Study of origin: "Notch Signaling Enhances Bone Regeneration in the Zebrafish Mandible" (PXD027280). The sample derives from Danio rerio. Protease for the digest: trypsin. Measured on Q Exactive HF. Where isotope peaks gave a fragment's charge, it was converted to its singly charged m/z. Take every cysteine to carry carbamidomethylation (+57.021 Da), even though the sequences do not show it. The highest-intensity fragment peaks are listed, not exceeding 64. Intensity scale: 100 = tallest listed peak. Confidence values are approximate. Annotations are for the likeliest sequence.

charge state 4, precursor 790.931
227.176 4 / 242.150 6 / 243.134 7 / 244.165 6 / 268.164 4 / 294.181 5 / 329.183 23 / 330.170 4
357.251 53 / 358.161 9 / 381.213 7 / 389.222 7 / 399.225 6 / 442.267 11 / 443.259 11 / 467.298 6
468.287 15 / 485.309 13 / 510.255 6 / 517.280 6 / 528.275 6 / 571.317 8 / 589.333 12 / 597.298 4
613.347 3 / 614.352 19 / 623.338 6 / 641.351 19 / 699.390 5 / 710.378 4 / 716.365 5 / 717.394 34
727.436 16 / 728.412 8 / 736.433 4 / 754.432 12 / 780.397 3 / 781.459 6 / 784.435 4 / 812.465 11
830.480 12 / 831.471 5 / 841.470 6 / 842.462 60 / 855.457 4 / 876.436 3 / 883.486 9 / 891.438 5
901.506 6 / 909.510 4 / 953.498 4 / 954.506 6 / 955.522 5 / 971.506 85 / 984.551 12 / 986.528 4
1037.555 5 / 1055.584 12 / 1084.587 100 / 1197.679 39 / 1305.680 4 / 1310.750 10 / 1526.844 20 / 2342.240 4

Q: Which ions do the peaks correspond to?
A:
227.18: int. LI
242.15: int. QL
243.13: int. EL
329.18: b3
357.25: y3
358.16: int. IED
389.22: int. QLF
399.23: int. SPTL
442.27: b4
467.30: y4-H2O
468.29: y4-NH3
485.31: y4
517.28: int. QLFQ
589.33: b5
614.35: y5
641.35: int. PTLSEL
699.39: b6-H2O
717.39: b6
727.44: y6
812.47: b7-H2O
830.48: b7
842.46: y7
901.51: b8
953.50: y8-H2O
954.51: y17-NH3++
971.51: y8
984.55: b9-H2O
1055.58: b10-H2O
1084.59: y9
1197.68: y10
1305.68: b12-H2O
1310.75: y11
1526.84: y13

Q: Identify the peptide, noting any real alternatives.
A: TVQLFQIATAYSPTLSELIIEDIEQPIK 99%